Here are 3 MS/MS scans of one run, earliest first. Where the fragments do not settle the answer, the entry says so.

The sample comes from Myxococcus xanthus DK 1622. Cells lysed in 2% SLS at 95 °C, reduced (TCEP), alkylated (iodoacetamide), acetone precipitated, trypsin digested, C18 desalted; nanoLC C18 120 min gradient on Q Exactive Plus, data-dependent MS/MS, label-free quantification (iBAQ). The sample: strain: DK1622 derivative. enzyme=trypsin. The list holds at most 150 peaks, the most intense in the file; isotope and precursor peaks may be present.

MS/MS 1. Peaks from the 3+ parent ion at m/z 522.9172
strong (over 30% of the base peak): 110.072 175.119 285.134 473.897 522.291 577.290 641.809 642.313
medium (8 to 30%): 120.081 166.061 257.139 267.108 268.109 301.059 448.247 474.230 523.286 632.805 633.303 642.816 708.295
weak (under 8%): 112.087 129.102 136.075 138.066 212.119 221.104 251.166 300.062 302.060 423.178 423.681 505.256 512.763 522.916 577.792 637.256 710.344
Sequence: FHEEEHQEAVRR
Reliability: 0.99
Could also be: nothing close
Peak identities: [(641.809, "y10++"), (110.072, "H immonium"), (473.897, "y11+++"), (285.134, "b2"), (577.290, "y9++"), (175.119, "y1"), (642.313, "y10++ isotope"), (474.230, "y11+++ isotope"), (120.081, "F immonium"), (632.805, "y10-H2O++"), (257.139, "a2"), (633.303, "y10-H2O++ isotope"), (642.816, "y10++ 2nd isotope"), (448.247, "y7++"), (267.108, "int(HE)"), (522.916, "precursor+++"), (577.792, "y9++ isotope"), (512.763, "y8++"), (710.344, "y11++"), (251.166, "y4++"), (112.087, "R-NH3 immonium")]

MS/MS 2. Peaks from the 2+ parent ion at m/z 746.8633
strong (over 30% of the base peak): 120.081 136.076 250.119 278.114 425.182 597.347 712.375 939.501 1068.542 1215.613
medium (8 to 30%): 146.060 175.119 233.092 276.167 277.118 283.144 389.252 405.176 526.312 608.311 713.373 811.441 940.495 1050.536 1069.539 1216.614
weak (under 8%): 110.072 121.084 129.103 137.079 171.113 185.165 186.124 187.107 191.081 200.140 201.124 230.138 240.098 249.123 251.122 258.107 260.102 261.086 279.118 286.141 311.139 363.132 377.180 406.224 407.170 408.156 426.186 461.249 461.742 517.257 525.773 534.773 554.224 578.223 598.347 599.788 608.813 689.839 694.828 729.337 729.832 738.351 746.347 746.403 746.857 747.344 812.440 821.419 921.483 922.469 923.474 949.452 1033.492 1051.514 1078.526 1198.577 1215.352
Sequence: NYFEQVDAHLTR
Reliability: 0.99
Could also be: nothing close
Peak identities: [(250.119, "a2"), (1068.542, "y9"), (1215.613, "y10"), (120.081, "F immonium"), (278.114, "b2"), (597.347, "y5"), (712.375, "y6"), (939.501, "y8"), (136.076, "Y immonium"), (425.182, "b3"), (811.441, "y7"), (1216.614, "y10 isotope"), (1069.539, "y9 isotope"), (175.119, "y1"), (526.312, "y4"), (276.167, "y2"), (608.311, "y10++"), (389.252, "y3"), (277.118, "int(FE)"), (283.144, "int(YF-CO)"), (713.373, "y6 isotope"), (1050.536, "y9-H2O"), (405.176, "int(FEQ)"), (249.123, "int(FE-CO)"), (922.469, "y8-NH3"), (260.102, "b2-H2O"), (812.440, "y7 isotope"), (525.773, "y9-H2O++"), (311.139, "int(YF)"), (554.224, "b4"), (461.742, "y8-NH3++"), (1051.514, "y9-NH3"), (251.122, "a2 isotope"), (408.156, "b3-NH3"), (407.170, "b3-H2O"), (261.086, "b2-NH3"), (426.186, "b3 isotope"), (598.347, "y5 isotope"), (110.072, "H immonium"), (921.483, "y8-H2O"), (1198.577, "y10-NH3"), (608.813, "y10++ isotope"), (923.474, "y8-NH3 isotope"), (689.839, "y11++"), (406.224, "y7++"), (258.107, "int(EQ)"), (738.351, "precursor-NH3++"), (137.079, "Y immonium isotope"), (286.141, "int(VDA)"), (534.773, "y9++"), (461.249, "y8-H2O++"), (240.098, "int(EQ-H2O)"), (121.084, "F immonium isotope"), (279.118, "b2 isotope")]

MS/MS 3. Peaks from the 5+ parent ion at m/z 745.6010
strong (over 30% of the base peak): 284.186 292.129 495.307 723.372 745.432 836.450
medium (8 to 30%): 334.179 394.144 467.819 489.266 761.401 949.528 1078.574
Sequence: YQANAKATYLLNALGTHVFKAGVDVELLSFDQVK
Reliability: 0.60
Could also be: nothing close
Peak identities: [(723.372, "y6"), (836.450, "y7"), (292.129, "b2"), (949.528, "y8"), (489.266, "y4"), (1078.574, "y9")]